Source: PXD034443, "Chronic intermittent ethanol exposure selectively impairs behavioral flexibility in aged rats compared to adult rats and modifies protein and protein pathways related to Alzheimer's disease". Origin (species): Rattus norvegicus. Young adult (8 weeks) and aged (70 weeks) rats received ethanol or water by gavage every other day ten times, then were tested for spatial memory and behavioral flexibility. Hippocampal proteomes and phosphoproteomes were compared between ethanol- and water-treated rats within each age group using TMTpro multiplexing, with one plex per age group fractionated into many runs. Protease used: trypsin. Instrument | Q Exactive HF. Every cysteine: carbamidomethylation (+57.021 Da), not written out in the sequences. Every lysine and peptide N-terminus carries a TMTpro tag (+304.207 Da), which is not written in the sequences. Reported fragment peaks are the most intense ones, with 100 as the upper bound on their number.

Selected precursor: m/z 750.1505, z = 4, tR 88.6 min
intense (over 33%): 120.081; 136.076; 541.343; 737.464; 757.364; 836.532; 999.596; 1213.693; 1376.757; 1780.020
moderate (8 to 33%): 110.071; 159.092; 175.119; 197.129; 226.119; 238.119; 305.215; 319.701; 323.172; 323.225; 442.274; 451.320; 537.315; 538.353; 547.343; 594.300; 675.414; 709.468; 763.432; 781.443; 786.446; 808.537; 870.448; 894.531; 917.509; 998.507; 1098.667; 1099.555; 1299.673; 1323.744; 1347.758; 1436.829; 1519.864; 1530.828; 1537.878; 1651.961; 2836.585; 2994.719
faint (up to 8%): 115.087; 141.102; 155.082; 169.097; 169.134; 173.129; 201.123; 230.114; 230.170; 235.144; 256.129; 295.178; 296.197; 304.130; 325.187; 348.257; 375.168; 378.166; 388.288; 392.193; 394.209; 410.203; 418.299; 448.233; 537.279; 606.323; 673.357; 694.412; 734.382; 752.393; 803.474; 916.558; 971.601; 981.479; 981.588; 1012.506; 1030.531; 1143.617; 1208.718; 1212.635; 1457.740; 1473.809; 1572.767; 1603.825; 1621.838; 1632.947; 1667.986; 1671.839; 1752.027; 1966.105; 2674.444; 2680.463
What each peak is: 175.119 (y1); 537.279 (y4); 594.300 (y5); 757.364 (y6); 870.448 (y7); 998.507 (y8); 1099.555 (y9); 1212.635 (y10); 1299.673 (y11); 734.382 (y13++); 1621.838 (y15); 442.274 (b1); 541.343 (b2); 319.701 (b3++); 737.464 (b4); 836.532 (b5); 999.596 (b6); 1098.667 (b7); 1213.693 (b8); 1376.757 (b9); 1473.809 (b10); 1530.828 (b11); 981.479 (y8-NH3); 1603.825 (y15-H2O); 981.588 (b6-H2O); 709.468 (a4); 808.537 (a5); 971.601 (a6); 141.102 (int. PA-CO); 155.082 (int. PG); 169.097 (int. PA); 169.134 (int. VP-CO); 173.129 (int. SL-CO); 197.129 (int. VP); 201.123 (int. SL); 226.119 (int. GPA); 230.114 (int. TQ); 238.119 (int. PAS-H2O); 256.129 (int. PAS); 296.197 (int. VPV); 323.172 (int. PGPA); 378.166 (int. YVD); 410.203 (int. PGPAS); 673.357 (int. PVVYVD); 110.071 (imm(H)); 120.081 (imm(F)); 136.076 (imm(Y)); 305.215 (tag ion)
ID: HVPVVYVDYPGPASLTQIYGTFNR
Assignment confidence: confident, 99%
Chemical formula: C134[13C]7H210N32[15N]2O38; Calculated monoisotopic mass: 2996.5721 Da; Precursor error: +0.3 ppm; Explained intensity: 63%; Bonds covered: 20 of 23
Another precursor seems to contribute: EKDNIDITLQWLIQHSK (4+, m/z 749.19): 451.320 (y1); 538.353 (y2); 675.414 (y3); 803.474 (y4); 916.558 (y5); 1208.718 (b5); 1323.744 (b6); 1436.829 (b7); 1537.878 (b8)